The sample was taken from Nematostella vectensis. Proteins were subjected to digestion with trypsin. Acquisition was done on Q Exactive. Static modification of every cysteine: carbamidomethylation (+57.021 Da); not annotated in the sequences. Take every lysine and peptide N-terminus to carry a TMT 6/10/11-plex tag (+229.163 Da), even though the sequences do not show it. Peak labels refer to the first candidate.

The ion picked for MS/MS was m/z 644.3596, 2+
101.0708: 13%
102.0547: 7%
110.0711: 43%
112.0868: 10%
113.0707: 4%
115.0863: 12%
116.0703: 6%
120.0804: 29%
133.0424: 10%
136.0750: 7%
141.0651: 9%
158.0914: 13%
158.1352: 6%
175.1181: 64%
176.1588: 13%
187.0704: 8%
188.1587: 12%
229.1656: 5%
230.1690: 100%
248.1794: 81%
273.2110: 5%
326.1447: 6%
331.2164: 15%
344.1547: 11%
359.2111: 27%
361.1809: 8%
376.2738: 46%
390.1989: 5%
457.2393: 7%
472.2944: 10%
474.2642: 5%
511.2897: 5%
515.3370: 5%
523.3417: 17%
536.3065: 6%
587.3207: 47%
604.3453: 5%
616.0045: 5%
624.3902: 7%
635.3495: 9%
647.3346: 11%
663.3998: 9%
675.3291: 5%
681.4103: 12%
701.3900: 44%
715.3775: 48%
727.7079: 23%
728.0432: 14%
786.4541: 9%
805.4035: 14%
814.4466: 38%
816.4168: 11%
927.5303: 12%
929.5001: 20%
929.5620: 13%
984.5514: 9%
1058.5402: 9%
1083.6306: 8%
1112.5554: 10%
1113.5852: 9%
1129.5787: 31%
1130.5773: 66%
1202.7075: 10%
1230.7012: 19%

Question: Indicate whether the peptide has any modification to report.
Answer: No reportable modification.

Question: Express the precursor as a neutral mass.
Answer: The expression (m/z − 1.00728) × 2 evaluates to 1286.705 Da.

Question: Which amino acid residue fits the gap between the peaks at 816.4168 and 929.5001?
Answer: Measured gap 113.0833 versus residue mass 113.0841: a match to leucine or isoleucine (L/I).

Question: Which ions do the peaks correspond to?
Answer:
m/z 175.1181: y1+ +R
m/z 361.1809: y3+ +GE
m/z 474.2642: y4+ +I
m/z 701.3900: y6+ +QV
m/z 816.4168: y7+ +D
m/z 929.5001: y8+ +L
m/z 359.2111: b1+ +E
m/z 472.2944: b2+ +L
m/z 587.3207: b3+ +D
m/z 715.3775: b4+ +Q
m/z 814.4466: b5+ +V
m/z 927.5303: b6+ +I
m/z 984.5514: b7+ +G
m/z 1113.5852: b8+ +E
m/z 158.0914: y1-NH3+
m/z 344.1547: y3-NH3+
m/z 457.2393: y4-NH3+
m/z 331.2164: a1+
m/z 786.4541: a5+
m/z 635.3495: precursor-H2O++
m/z 101.0708: Imm-Q
m/z 102.0547: Imm-E
m/z 112.0868: Imm-R-NH3
m/z 230.1690: intact tag

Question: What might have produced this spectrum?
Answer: ELDQVIGER (0.99)

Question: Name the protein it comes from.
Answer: Cilia- and flagella-associated protein 58 central coiled coil domain-containing protein (NEMVEDRAFT_v1g205020, A7S0S4), residues 53 to 61.

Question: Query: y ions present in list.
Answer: y1, y3, y4, y6, y7 and y8.

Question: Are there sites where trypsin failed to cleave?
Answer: No missed sites.

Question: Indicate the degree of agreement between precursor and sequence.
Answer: Error in ppm: +1.0 (calculated m/z 644.3589).